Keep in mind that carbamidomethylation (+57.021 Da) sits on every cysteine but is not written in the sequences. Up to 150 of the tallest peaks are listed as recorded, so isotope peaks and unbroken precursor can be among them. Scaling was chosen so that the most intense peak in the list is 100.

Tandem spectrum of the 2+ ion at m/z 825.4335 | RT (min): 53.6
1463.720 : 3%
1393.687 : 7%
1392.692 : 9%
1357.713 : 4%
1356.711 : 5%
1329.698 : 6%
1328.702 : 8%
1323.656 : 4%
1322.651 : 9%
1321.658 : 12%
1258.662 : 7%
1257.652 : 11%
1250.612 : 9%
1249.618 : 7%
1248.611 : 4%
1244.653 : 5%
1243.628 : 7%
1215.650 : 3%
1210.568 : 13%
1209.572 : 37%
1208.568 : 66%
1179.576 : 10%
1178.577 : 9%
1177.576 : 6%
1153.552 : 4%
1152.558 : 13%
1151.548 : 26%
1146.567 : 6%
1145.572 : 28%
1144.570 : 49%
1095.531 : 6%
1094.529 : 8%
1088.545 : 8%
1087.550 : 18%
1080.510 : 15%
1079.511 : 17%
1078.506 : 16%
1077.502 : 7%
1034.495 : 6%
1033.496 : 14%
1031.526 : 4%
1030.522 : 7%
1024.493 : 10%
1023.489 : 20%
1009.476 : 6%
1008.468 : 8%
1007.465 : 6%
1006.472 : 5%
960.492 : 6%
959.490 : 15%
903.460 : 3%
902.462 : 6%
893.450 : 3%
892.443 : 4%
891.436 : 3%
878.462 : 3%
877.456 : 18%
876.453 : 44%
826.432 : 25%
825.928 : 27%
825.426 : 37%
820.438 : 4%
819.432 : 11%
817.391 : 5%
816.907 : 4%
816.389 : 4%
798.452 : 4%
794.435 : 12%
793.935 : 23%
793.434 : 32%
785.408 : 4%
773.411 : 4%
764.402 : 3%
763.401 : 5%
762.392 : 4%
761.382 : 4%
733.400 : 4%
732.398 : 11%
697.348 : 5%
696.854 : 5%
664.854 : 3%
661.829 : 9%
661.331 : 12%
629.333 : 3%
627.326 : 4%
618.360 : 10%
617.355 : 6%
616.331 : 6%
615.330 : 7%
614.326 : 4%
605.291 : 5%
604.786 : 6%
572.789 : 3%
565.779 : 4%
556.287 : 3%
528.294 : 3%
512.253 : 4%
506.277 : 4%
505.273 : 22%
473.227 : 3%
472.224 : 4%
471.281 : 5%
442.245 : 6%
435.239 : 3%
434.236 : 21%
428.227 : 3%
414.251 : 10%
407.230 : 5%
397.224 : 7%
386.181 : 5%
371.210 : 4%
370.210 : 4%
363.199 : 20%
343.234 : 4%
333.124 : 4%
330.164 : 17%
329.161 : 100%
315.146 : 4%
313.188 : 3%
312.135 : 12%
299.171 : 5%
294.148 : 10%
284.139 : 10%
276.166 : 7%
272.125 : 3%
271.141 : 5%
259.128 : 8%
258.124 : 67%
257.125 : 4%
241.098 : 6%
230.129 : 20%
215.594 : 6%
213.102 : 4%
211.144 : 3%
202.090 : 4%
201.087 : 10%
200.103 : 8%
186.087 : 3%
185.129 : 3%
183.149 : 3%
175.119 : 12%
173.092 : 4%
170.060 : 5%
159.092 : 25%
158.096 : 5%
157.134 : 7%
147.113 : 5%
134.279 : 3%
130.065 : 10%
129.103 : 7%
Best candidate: RVTITSDEMPILM(+15.99)K
Est. probability: 90%
Elemental formula: C70H124N18O23S2; Monoisotopic mass: 1648.8528 Da; Precursor error: -0.2 ppm; Bond coverage: 8 of 13; From protein: K Homology domain-containing protein (Esi_0037_0044, D8LLL1); Taxon: Ectocarpus siliculosus; Observed mass: 1648.852 Da; Order not fixed by the main ion series: R1-T5, S6-D7
Peak assignments:
129.10: y1-H2O
147.11: y1
294.15: y2
343.23: y3-CH4SO
407.23: y3
565.78: b10++
773.41: b7
793.43: parent-CH4SO++
793.94: parent-CH4SO++ isotope
794.44: parent-CH4SO++ 2nd isotope
816.91: parent-NH3++
902.46: b8
903.46: b8 isotope
1033.50: b9
1034.50: b9 isotope
1079.51: y9
1080.51: y9 isotope
1243.63: b11
1356.71: b12
1357.71: b12 isotope
Another precursor seems to contribute: WAALGGAM(+15.99)GSNLAASTR, 2+, precursor 825.41. Ions: y1 175.12, b2 258.12, y2 276.17, b3 329.16, y3 363.20, y4 434.24, b4 442.25, y5 505.27, b6 556.29, y6 618.36, b7 627.33, y7 732.40, y8 819.43, y9 876.45, y10 1023.49, y11 1094.53, y12 1151.55, y13 1208.57, y14 1321.66, y15 1392.69, y16 1463.72

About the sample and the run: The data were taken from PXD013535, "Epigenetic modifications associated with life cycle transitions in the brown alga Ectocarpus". The origin of the sample is Ectocarpus siliculosus. Sample conditions: strain: Ec32; material: histones from isolated nuclei; extract: acid-extracted histones, SDS-PAGE gel band, protease digest. Proteins were proteolysed with trypsin. Spectra were acquired by HCD fragmentation; the instrument was Q Exactive HF-X.